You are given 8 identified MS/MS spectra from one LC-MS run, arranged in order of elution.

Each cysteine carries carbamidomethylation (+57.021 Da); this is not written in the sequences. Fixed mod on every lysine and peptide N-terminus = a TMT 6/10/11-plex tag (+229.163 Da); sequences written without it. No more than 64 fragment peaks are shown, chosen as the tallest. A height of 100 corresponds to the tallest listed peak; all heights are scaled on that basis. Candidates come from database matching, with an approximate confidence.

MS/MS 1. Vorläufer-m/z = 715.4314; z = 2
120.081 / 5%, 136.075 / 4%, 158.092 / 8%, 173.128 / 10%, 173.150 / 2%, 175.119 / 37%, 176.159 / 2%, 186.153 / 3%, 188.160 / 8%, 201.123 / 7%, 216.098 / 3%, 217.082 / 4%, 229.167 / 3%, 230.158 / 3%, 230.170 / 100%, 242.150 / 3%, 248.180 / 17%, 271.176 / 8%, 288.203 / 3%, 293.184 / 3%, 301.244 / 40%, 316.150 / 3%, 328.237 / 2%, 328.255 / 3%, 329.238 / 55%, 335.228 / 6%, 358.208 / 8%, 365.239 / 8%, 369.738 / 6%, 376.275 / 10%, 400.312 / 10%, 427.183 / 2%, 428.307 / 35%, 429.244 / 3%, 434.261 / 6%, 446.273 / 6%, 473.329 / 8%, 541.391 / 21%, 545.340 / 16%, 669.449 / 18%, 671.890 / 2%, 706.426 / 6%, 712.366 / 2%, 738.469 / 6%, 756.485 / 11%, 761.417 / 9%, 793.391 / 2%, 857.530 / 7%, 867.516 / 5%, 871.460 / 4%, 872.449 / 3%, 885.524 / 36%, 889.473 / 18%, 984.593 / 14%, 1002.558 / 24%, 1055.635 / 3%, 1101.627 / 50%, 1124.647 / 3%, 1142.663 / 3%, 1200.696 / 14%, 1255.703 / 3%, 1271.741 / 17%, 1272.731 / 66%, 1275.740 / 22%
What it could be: {"VVLQSEVASLR": "99%"}
PTMs: only the fixed ones
Calculated monoisotopic mass: 1428.8503 Da
Species: Homo sapiens
Neutral mass: 1428.848 Da
Fragment ions: {"175.119": "y1", "288.203": "y2", "446.273": "y4", "545.340": "y5", "761.417": "y7", "889.473": "y8", "1002.558": "y9", "1101.627": "y10", "329.238": "b1", "428.307": "b2", "541.391": "b3", "669.449": "b4", "756.485": "b5", "885.524": "b6", "984.593": "b7", "1055.635": "b8", "1142.663": "b9", "158.092": "y1-NH3", "271.176": "y2-NH3", "358.208": "y3-NH3", "429.244": "y4-NH3", "871.460": "y8-H2O", "872.449": "y8-NH3", "738.469": "b5-H2O", "867.516": "b6-H2O", "1124.647": "b9-H2O", "301.244": "a1", "400.312": "a2", "857.530": "a6", "706.426": "precursor-H2O²⁺", "173.128": "int SL-CO", "201.123": "int SL", "216.098": "int QS", "217.082": "int SE", "242.150": "int LQ", "316.150": "int SEV", "230.170": "tag ion"}

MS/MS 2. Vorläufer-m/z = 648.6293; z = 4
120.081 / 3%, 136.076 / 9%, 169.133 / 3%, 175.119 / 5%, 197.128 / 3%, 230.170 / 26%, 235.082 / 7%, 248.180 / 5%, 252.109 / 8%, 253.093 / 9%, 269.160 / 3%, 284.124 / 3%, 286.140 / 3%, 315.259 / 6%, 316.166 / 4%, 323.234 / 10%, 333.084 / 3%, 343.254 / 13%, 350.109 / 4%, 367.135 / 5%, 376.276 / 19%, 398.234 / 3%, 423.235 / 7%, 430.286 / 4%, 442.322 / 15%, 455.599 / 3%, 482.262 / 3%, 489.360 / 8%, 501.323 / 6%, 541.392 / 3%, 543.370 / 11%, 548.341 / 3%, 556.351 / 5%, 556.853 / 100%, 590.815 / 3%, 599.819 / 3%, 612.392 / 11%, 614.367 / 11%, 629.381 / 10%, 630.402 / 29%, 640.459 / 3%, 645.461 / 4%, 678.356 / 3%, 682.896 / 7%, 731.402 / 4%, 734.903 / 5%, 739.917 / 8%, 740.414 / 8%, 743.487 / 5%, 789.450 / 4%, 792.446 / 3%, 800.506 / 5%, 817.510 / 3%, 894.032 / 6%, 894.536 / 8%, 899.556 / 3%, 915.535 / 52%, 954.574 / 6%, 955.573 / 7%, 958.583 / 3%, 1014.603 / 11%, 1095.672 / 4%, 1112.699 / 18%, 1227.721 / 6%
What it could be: {"LVTSIGDVVNHDPVVGDRLK": "99%"}
PTMs: only the fixed ones
Calculated monoisotopic mass: 2590.4848 Da
Species: Homo sapiens
Neutral mass: 2590.488 Da
Fragment ions: {"376.276": "y1", "489.360": "y2", "645.461": "y3", "323.234": "y3²⁺", "817.510": "y5", "1112.699": "y8", "556.853": "y8²⁺", "614.367": "y9²⁺", "455.599": "y10³⁺", "739.917": "y11²⁺", "789.450": "y12²⁺", "343.254": "b1", "442.322": "b2", "543.370": "b3", "630.402": "b4", "743.487": "b5", "800.506": "b6", "915.535": "b7", "1014.603": "b8", "1227.721": "b10", "682.896": "b11²⁺", "899.556": "y6-NH3", "548.341": "y8-NH3²⁺", "612.392": "b4-H2O", "731.402": "b12-H2O²⁺", "315.259": "a1", "169.133": "int PV-CO", "197.128": "int PV", "252.109": "int NH", "253.093": "int HD", "286.140": "int IGD", "367.135": "int NHD", "230.170": "tag ion", "740.414": "y11²⁺ 13C"}

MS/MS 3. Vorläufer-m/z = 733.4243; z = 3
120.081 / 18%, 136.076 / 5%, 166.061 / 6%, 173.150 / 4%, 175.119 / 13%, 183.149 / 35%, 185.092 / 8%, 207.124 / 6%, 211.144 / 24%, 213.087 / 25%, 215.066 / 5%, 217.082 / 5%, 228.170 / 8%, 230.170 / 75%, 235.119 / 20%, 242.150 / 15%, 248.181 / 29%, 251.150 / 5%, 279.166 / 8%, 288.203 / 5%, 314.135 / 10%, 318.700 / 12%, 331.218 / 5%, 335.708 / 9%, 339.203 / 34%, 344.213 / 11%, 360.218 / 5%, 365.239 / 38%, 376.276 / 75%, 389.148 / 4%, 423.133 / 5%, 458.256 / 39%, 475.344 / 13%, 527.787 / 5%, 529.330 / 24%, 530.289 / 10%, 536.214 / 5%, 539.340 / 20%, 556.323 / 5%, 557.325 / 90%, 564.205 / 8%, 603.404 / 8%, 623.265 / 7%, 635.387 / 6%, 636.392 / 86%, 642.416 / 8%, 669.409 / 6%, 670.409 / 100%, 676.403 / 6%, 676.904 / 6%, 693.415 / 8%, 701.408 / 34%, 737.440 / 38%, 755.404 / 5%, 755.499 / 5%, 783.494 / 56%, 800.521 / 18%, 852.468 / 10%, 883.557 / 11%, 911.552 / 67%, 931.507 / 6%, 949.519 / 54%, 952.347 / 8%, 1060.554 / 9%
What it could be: {"NNVILQPLQPDTPYK": "99%"}
PTMs: only the fixed ones
Calculated monoisotopic mass: 2197.2512 Da
Species: Homo sapiens
Neutral mass: 2197.251 Da
Fragment ions: {"376.276": "y1", "539.340": "y2", "636.392": "y3", "318.700": "y3²⁺", "737.440": "y4", "852.468": "y5", "949.519": "y6", "344.213": "b1", "458.256": "b2", "557.325": "b3", "670.409": "b4", "783.494": "b5", "911.552": "b6", "360.218": "y4-H2O²⁺", "931.507": "y6-H2O", "1060.554": "y7-NH3", "530.289": "y7-H2O²⁺", "529.330": "a3", "642.416": "a4", "755.499": "a5", "883.557": "a6", "183.149": "int PL-CO", "185.092": "int PD-CO", "211.144": "int PL", "213.087": "int PD", "217.082": "int DT", "242.150": "int LQ", "314.135": "int PDT", "339.203": "int LQP", "136.076": "imm Y", "230.170": "tag ion"}

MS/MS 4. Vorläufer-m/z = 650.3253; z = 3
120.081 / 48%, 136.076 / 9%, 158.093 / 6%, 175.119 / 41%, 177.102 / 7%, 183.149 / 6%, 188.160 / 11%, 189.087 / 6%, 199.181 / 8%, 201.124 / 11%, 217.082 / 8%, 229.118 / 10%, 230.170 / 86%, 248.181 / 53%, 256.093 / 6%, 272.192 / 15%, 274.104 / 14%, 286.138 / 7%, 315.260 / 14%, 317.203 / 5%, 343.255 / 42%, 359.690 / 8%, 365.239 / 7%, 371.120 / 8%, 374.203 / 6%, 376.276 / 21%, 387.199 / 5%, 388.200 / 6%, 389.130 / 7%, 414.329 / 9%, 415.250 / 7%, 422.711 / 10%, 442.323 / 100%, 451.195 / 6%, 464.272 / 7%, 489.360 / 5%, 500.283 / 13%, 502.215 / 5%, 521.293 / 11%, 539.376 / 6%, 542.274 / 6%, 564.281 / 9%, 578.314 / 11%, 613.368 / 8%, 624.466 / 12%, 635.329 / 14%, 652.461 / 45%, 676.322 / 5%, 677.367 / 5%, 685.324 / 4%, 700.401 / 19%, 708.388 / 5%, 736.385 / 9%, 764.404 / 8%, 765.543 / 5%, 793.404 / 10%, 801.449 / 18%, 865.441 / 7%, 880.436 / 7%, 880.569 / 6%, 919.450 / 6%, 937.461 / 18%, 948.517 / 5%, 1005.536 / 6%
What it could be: {"SFGGGTGSGFTSLLM(+15.99)ER": "99%"}
PTMs: oxidation on M15
Calculated monoisotopic mass: 1947.9563 Da
Neutral mass: 1947.954 Da
Fragment ions: {"175.119": "y1", "451.195": "y3", "564.281": "y4", "677.367": "y5", "764.404": "y6", "865.441": "y7", "317.203": "b1", "464.272": "b2", "521.293": "b3", "578.314": "b4", "635.329": "b5", "736.385": "b6", "793.404": "b7", "880.436": "b8", "937.461": "b9", "158.093": "y1-NH3", "387.199": "y3-CH4SO", "500.283": "y4-CH4SO", "613.368": "y5-CH4SO", "700.401": "y6-CH4SO", "801.449": "y7-CH4SO", "948.517": "y8-CH4SO", "1005.536": "y9-CH4SO", "919.450": "b9-H2O", "708.388": "a6", "120.081": "imm F", "230.170": "tag ion"}

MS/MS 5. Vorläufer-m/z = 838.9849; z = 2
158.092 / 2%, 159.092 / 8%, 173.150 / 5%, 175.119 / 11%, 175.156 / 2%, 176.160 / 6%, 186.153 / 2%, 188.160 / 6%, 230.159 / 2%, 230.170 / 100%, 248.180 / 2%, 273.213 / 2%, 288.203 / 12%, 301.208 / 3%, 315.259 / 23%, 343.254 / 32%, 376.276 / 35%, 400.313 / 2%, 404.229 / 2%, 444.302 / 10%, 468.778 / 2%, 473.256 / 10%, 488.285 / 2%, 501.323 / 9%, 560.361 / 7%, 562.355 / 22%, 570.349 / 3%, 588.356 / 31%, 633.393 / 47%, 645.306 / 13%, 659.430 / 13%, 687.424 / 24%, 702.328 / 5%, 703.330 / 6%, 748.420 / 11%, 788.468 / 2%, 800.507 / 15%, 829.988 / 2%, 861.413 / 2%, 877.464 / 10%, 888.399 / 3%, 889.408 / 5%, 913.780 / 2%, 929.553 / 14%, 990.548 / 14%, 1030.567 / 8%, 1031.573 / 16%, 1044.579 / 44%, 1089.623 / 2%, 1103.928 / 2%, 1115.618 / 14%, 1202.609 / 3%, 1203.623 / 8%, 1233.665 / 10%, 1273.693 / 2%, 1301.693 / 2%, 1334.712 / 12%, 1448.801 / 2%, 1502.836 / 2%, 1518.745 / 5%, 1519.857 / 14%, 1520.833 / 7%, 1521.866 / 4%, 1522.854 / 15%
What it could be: {"LTGSVLEDAWK": "99%"}
PTMs: only the fixed ones
Calculated monoisotopic mass: 1675.9551 Da
Species: Homo sapiens
Neutral mass: 1675.955 Da
Fragment ions: {"376.276": "y1", "562.355": "y2", "633.393": "y3", "748.420": "y4", "877.464": "y5", "990.548": "y6", "1089.623": "y7", "1233.665": "y9", "1334.712": "y10", "343.254": "b1", "444.302": "b2", "501.323": "b3", "588.356": "b4", "687.424": "b5", "800.507": "b6", "929.553": "b7", "1044.579": "b8", "1115.618": "b9", "1301.693": "b10", "570.349": "b4-H2O", "315.259": "a1", "560.361": "a4", "659.430": "a5", "1273.693": "a10", "829.988": "precursor-H2O²⁺", "159.092": "imm W", "230.170": "tag ion"}
Further peaks fit a co-eluting peptide: AGDGDGWVSLAELR/2 at m/z 837.94, with y1 175.119, y2 288.203, b3 473.256, y4 488.285, b5 645.306, b6 702.328, y9 1030.567

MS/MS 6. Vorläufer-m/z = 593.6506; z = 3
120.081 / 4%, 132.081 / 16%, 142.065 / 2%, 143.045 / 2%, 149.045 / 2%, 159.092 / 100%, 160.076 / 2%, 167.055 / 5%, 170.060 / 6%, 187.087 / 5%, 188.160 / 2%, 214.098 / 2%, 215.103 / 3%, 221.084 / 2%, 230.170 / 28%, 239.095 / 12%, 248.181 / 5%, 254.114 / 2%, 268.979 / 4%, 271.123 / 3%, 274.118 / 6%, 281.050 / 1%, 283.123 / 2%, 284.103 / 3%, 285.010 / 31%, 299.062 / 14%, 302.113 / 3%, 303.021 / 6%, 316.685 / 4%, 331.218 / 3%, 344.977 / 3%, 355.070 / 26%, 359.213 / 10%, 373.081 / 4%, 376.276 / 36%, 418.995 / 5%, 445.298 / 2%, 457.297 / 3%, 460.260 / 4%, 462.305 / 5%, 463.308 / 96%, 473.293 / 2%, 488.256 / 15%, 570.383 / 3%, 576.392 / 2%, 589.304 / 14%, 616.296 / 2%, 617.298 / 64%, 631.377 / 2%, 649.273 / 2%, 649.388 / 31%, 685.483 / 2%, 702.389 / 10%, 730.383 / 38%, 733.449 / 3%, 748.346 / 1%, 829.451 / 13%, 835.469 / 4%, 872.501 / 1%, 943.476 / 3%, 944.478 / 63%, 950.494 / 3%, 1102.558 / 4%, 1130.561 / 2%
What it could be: {"EEEIVDWWSK": "99%"}
PTMs: only the fixed ones
Calculated monoisotopic mass: 1777.9292 Da
Species: Homo sapiens
Neutral mass: 1777.930 Da
Fragment ions: {"376.276": "y1", "463.308": "y2", "649.388": "y3", "835.469": "y4", "950.494": "y5", "359.213": "b1", "488.256": "b2", "617.298": "b3", "730.383": "b4", "829.451": "b5", "944.478": "b6", "1130.561": "b7", "445.298": "y2-H2O", "631.377": "y3-H2O", "316.685": "y3-NH3²⁺", "331.218": "a1", "460.260": "a2", "589.304": "a3", "702.389": "a4", "1102.558": "a7", "215.103": "int VD", "274.118": "int WS", "302.113": "int DW", "159.092": "imm W", "230.170": "tag ion"}

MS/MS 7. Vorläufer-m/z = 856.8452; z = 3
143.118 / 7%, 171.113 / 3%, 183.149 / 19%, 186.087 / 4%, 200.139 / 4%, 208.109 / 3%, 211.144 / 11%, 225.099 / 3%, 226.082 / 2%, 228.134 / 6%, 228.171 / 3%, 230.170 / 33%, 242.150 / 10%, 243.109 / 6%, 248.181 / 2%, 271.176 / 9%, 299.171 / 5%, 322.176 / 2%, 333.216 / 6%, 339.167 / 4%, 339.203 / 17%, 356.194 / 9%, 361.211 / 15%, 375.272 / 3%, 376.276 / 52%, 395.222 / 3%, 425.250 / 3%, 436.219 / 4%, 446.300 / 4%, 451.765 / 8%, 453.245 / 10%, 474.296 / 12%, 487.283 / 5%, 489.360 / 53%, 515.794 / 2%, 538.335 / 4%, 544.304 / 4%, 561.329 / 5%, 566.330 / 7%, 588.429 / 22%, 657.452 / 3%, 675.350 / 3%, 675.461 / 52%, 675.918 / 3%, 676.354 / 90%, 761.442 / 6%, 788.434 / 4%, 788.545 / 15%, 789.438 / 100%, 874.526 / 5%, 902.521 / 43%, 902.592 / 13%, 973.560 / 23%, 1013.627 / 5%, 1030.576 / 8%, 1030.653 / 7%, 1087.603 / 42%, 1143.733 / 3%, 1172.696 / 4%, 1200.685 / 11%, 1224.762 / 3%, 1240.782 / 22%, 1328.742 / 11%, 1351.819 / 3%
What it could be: {"MISDLIAGGIQPLQNLSVLK": "99%"}
PTMs: only the fixed ones
Calculated monoisotopic mass: 2567.5126 Da
Species: Homo sapiens
Neutral mass: 2567.514 Da
Fragment ions: {"376.276": "y1", "489.360": "y2", "588.429": "y3", "675.461": "y4", "788.545": "y5", "902.592": "y6", "1030.653": "y7", "1143.733": "y8", "1240.782": "y9", "361.211": "b1", "474.296": "b2", "561.329": "b3", "676.354": "b4", "789.438": "b5", "902.521": "b6", "973.560": "b7", "1030.576": "b8", "1087.603": "b9", "1200.685": "b10", "1328.742": "b11", "657.452": "y4-H2O", "1013.627": "y7-NH3", "1351.819": "y10-NH3", "675.918": "y10-H2O²⁺", "333.216": "a1", "446.300": "a2", "761.442": "a5", "874.526": "a6", "1172.696": "a10", "143.118": "int GI-CO", "171.113": "int GI", "183.149": "int PL-CO", "186.087": "int AGG", "200.139": "int NL-CO", "211.144": "int PL", "228.134": "int NL", "242.150": "int IQ", "243.109": "int QN", "299.171": "int GIQ", "339.203": "int IQP", "356.194": "int LQN", "453.245": "int PLQN", "566.330": "int PLQNL", "230.170": "tag ion"}

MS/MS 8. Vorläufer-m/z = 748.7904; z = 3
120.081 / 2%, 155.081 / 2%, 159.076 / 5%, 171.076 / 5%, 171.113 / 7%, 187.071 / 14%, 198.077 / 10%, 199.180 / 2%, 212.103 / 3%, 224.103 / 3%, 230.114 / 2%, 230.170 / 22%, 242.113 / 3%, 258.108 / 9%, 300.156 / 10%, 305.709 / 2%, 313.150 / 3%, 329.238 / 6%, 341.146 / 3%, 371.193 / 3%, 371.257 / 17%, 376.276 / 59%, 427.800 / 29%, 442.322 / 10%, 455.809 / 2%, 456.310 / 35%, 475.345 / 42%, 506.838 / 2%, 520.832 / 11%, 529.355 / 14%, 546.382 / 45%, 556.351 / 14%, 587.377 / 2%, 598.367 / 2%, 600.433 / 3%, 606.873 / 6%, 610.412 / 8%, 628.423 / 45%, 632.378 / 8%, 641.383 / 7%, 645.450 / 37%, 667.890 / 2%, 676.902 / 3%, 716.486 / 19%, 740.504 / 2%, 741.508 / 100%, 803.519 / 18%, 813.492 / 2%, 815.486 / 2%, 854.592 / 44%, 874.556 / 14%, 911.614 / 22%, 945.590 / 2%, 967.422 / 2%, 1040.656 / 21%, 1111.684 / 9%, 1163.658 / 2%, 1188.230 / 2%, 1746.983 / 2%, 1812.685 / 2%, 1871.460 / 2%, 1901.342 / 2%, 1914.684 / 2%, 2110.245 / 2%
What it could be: {"VISVILGEATSAASAVAVK": "99%"}
PTMs: only the fixed ones
Calculated monoisotopic mass: 2243.3506 Da
Species: Homo sapiens
Neutral mass: 2243.349 Da
Fragment ions: {"376.276": "y1", "475.345": "y2", "546.382": "y3", "645.450": "y4", "716.486": "y5", "803.519": "y6", "874.556": "y7", "945.590": "y8", "329.238": "b1", "442.322": "b2", "529.355": "b3", "628.423": "b4", "741.508": "b5", "854.592": "b6", "911.614": "b7", "1040.656": "b8", "1111.684": "b9", "610.412": "b4-H2O", "600.433": "a4", "159.076": "int SA", "171.113": "int LG", "187.071": "int GE", "212.103": "int SAA-H2O", "230.114": "int SAA", "258.108": "int GEA", "300.156": "int LGE", "371.193": "int LGEA", "230.170": "tag ion"}

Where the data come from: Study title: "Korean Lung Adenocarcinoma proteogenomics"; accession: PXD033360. The biological material was derived from Homo sapiens. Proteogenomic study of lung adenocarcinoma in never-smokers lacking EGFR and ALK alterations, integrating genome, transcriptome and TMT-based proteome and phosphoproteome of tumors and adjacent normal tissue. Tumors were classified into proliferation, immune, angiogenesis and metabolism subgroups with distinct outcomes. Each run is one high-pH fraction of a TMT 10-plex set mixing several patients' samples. Peptides were generated by digestion with trypsin. Which instrument and fragmentation? Q Exactive and HCD.